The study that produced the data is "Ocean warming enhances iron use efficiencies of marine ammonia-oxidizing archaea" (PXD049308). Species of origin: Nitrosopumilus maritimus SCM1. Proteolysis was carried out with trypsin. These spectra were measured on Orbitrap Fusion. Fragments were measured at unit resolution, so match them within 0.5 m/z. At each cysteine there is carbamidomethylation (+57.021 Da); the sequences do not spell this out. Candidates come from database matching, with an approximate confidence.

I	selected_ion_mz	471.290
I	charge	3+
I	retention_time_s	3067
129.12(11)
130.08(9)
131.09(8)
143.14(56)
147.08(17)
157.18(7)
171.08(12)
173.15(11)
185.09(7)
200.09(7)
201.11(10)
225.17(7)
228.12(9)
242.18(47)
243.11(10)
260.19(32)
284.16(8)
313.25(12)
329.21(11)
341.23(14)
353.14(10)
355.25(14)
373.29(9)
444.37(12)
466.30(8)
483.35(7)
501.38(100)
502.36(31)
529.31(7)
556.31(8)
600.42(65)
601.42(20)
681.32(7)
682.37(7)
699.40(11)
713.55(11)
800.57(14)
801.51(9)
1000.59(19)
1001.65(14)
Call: GIIQAESLVGAILK
Probability correct: 99%
PTMs: none
Monoisotopic mass: 1410.8446 Da
Cleavages seen: 11 of 13
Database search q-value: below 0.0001
Taxon: Nitrosopumilus maritimus
Precursor neutral mass: 1410.848 Da
Residues whose order the peaks leave open: G1-I2, A5-E6
Fragment annotation: 147.08 y1; 260.19 y2; 373.29 y3; 444.37 y4; 501.38 y5; 600.42 y6; 713.55 y7; 800.57 y8; 1000.59 y10; 171.08 b2; 284.16 b3; 699.40 b7; 129.12 y1-H2O; 242.18 y2-H2O; 355.25 y3-H2O; 466.30 b5-NH3; 681.32 b7-H2O; 341.23 b7-H2O²⁺; 143.14 a2; 556.31 y11-NH3²⁺ or y11-H2O²⁺; 502.36 y5+i; 601.42 y6+i; 801.51 y8+i; 1001.65 y10+i